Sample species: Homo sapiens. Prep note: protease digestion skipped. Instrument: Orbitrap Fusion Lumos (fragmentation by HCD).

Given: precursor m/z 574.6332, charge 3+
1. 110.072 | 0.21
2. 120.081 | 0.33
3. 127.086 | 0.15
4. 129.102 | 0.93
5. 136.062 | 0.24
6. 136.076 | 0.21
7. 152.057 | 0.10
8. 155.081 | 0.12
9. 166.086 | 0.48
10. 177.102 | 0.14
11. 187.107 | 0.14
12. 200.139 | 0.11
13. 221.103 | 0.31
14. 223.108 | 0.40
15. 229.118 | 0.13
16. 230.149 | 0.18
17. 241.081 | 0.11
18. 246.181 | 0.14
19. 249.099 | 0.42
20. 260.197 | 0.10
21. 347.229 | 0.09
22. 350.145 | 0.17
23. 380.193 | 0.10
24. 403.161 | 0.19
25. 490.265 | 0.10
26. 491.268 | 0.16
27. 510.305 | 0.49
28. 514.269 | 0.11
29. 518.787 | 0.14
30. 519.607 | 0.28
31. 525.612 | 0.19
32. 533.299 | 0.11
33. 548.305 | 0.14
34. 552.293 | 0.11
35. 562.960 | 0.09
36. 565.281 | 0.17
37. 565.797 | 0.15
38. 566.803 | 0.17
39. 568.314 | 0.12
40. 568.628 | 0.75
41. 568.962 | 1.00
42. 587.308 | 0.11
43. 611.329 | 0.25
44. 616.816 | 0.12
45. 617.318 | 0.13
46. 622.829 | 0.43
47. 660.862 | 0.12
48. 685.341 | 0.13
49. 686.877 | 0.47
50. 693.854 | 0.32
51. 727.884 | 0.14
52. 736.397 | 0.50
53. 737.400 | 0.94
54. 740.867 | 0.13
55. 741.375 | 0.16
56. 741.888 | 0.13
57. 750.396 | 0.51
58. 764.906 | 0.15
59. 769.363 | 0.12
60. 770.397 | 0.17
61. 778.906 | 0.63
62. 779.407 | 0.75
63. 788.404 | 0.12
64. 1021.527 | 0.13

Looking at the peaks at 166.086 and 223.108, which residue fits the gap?
Between the peaks lies a gap of 57.022, matching glycine (G), for which the residue mass is 57.021.

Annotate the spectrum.
166.086 y1, 223.108 y2, 490.265 y5, 587.308 y10++, 622.829 y11++, 686.877 y12++, 737.400 y13++, 249.099 b2, 350.145 b3, 552.293 b9++, 616.816 b10++, 693.854 b12++, 750.396 b13++, 778.906 b14++, 685.341 b12-NH3++, 741.888 b13-NH3++, 770.397 b14-NH3++, 221.103 a2, 568.628 parent-H2O+++, 568.962 parent-NH3+++, 127.086 int. PG-CO, 155.081 int. PG, 200.139 int. KA, 230.149 int. TK, 110.072 immonium H, 120.081 immonium F, 617.318 b10++ M+1, 779.407 b14++ M+1

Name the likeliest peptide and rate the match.
[-17.0265]-QHTKANRQREPGLGF
Assignment confidence: 0.99

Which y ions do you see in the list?
y1, y2, y5, y10, y11, y12 and y13.

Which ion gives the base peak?
Identity of m/z 568.962: parent-NH3+++ - the whole peptide after loss of ammonia.

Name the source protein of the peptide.
Medium-chain specific acyl-CoA dehydrogenase, mitochondrial (ACADM, P11310), residues 23 to 37.